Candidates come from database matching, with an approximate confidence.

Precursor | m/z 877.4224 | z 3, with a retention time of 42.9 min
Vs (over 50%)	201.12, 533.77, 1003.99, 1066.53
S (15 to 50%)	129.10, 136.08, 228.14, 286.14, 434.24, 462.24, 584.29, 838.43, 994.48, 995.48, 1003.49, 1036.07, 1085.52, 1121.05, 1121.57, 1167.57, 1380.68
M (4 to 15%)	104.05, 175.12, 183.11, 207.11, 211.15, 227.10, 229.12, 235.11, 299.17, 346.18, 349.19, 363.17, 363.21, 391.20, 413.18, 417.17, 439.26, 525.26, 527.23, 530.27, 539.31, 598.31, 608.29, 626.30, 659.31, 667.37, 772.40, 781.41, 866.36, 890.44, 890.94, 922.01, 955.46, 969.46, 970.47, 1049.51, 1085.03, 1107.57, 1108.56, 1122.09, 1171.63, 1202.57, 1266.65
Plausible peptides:
- AGVYAYPEWNVSWIKEEMQMAK (very strong, 99%)
Molecular formula: C121H176N28O34S2
Monoisotopic mass: 2629.2345 Da
Bonds covered: 10 of 21
From protein: Formate acetyltransferase, putative (DVU_2272, Q729S7)
Position in protein: 98-119
Taxon: Nitratidesulfovibrio vulgaris
Observed mass: 2629.245 Da
Residues the ladder does not order: A1-V3, P7-E8, W9-V11, S12-W13, K15-E17, M18-Q19, M20-K22
Peaks accounted for:
  104.05 immonium M
  129.10 y1-H2O
  136.08 immonium Y
  201.12 y2-NH3
  228.14 b3
  349.19 y3
  363.21 a4
  391.20 b4
  413.18 internal PEW
  434.24 a5
  462.24 b5
  527.23 internal PEWN
  608.29 y5
  626.30 internal PEWNV
  890.44 y14^2
  890.94 y14^2+i
  994.48 y8
  995.48 y8+i
  1003.49 y16^2
  1003.99 y16^2+i
  1085.03 y17^2
  1107.57 y9
  1380.68 y11
Looks chimeric with: DIGMLELAEKAGIKYPLIDVAVTPMGNGAGHAVR, charge 4, m/z 877.47; its peaks: y1 175.12, b2 229.12, b3 286.14, b5 530.27, y5 539.31, b6 659.31, y7 667.37, b7 772.40, y8 781.41, y9 838.43, y11 1066.53, y12 1167.57, y13 1266.65

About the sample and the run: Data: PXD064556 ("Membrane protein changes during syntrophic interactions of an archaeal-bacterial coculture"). Species listed for the study: Nitratidesulfovibrio vulgaris str. Hildenborough and Methanococcus maripaludis S2. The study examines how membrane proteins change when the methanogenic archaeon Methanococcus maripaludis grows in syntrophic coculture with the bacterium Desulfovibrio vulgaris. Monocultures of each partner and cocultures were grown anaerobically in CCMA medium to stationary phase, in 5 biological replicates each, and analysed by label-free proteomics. Digested with trypsin. Tandem mass spectra were obtained on Orbitrap Exploris 480 by means of HCD fragmentation.